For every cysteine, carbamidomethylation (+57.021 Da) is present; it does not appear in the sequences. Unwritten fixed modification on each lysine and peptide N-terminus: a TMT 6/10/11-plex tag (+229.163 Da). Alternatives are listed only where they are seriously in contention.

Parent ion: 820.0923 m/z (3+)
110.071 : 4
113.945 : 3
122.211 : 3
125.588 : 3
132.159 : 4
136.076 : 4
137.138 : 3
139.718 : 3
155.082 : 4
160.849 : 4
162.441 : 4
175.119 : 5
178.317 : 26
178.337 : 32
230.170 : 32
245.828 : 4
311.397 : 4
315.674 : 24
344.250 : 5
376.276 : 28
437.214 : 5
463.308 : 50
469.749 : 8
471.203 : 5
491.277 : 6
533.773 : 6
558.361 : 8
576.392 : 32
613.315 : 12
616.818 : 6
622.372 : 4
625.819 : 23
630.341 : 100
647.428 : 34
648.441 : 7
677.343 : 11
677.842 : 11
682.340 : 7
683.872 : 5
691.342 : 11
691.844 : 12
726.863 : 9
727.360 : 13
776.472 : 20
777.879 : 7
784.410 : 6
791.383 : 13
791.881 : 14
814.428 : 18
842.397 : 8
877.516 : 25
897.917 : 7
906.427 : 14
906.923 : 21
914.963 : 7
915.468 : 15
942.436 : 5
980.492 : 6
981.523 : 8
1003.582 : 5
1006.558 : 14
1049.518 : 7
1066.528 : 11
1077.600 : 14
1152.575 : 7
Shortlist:
1) REDPGPGAGPSMAETEALSK (prob. 99%)
Modifications: only the fixed ones; Formula: C98[13C]8H174N26[15N]2O36S; Monoisotopic mass: 2457.2575 Da; Share of listed intensity explained: 71%; Bond coverage: 13 of 19; Taxon: Homo sapiens
Fragment ions: 630.341 -> b3, 463.308 -> y2, 647.428 -> y4, 230.170 -> tag ion, 576.392 -> y3, 376.276 -> y1, 877.516 -> y6, 315.674 -> b3 2+, 625.819 -> b11 2+, 906.923 -> b16 2+ isotope, 776.472 -> y5, 915.468 -> y17 2+ isotope, 1006.558 -> y7, 791.881 -> b14 2+ isotope, 906.427 -> b16 2+, 1077.600 -> y8, 791.383 -> b14 2+, 727.360 -> b13 2+ isotope, 613.315 -> b3-NH3, 691.844 -> b12 2+ isotope, 691.342 -> b12 2+, 726.863 -> b13 2+, 469.749 -> b7 2+, 682.340 -> b12-H2O 2+, 1049.518 -> b9-NH3, 897.917 -> b16-NH3 2+, 914.963 -> y17 2+, 784.410 -> b5, 616.818 -> b11-H2O 2+, 533.773 -> b9 2+, 437.214 -> int PGPGAG, 155.082 -> int PG

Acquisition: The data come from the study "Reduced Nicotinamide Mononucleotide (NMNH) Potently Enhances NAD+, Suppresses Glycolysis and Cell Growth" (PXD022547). The biological source of the sample is Homo sapiens. Sample conditions: material: cultured cells. Proteins were digested with trypsin. Run on Orbitrap Fusion Lumos, fragmented with HCD.